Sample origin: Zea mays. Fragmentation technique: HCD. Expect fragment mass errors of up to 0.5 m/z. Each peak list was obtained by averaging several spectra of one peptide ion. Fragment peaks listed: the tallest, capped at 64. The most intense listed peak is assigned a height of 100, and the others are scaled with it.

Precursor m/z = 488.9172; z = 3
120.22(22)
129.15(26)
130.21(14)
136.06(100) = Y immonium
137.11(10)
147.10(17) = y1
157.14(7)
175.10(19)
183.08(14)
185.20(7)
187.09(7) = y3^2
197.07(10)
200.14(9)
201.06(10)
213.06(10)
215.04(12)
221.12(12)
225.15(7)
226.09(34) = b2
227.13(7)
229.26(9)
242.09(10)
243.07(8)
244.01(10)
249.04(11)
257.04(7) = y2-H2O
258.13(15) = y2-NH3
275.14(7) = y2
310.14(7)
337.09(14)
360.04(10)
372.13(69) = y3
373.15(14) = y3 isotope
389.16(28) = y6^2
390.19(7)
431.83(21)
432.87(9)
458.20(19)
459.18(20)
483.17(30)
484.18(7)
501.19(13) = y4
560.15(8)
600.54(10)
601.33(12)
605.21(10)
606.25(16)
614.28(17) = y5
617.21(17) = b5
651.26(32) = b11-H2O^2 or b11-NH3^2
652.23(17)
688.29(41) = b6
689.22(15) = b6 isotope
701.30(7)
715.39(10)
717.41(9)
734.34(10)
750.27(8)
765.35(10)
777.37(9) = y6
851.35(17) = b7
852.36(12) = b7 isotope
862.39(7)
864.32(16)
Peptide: KPDFEAYIEPQK
How sure: 99%
Mods: none
Explained intensity: 47%
Bond coverage: 8 of 11